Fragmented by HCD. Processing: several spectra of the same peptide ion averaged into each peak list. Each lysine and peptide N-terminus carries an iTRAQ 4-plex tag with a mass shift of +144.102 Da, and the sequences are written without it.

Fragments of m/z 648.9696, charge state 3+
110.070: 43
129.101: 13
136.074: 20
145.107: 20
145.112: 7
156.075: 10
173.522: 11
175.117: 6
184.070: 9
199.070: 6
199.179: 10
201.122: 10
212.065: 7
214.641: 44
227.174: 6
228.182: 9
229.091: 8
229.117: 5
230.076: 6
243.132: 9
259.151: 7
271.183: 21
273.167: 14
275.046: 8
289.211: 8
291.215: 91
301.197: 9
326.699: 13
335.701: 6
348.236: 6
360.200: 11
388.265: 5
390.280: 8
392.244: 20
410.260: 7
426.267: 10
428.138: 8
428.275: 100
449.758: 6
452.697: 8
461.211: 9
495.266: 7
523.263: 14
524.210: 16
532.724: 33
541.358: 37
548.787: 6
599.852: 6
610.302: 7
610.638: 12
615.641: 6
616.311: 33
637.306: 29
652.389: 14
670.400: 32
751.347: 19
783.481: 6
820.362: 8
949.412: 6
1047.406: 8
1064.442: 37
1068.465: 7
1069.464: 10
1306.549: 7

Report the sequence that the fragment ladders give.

Neutral precursor mass: 1943.887 Da, from m/z 648.9696 at charge 3+.

y-ion series, C-terminus onward, starting at 19.018 (water plus a proton):
y1 291.215: +272.197 = K(+144.10)
y2 428.275: +137.060 = H
y3 541.358: +113.083 = L/I
y4 670.400: +129.042 = E
y5 783.481: +113.081 = L/I
Mass difference, last y ion to MH+: 1161.41 = residues left unassigned

From the N-terminus, the b series, with one proton (1.007) as its origin:
b1 273.167: +272.160 = Q with the terminal +144.10
b2 360.200: +87.033 = S
b3 523.263: +163.063 = Y
b4 637.306: +114.043 = N
b5 751.347: +114.041 = N

Joining the ladders at b 751.347 and y 783.481: 411.07 = residues left unassigned

These steps get as far as QSYNN[411.07 Da]LELHK, leaving the gaps open. Leu and Ile weigh the same, so both are written L.

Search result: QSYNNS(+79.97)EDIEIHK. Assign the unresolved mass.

411.07 = S(+79.97)ED (calculated 411.068)
Calculated mass 1943.887 Da; observed 1943.887 Da.

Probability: 0.99
Interpreted peaks: 110.070 imm. H, 136.074 imm. Y, 145.107 tag ion, 201.122 internal-DI-CO, 214.641 y2^2, 229.091 internal-NN, 229.117 internal-DI, 243.132 internal-IE, 271.183 y3^2, 273.167 b1, 291.215 y1, 326.699 y4-H2O^2, 335.701 y4^2, 360.200 b2, 392.244 y5^2, 410.260 y2-H2O, 428.275 y2, 449.758 y6^2, 495.266 a3, 523.263 b3, 541.358 y3, 548.787 y8-H3PO4^2, 616.311 prec-H3PO4^3, 637.306 b4, 652.389 y4-H2O, 670.400 y4, 751.347 b5, 783.481 y5, 820.362 b6-H3PO4, 949.412 b7-H3PO4, 1064.442 b8-H3PO4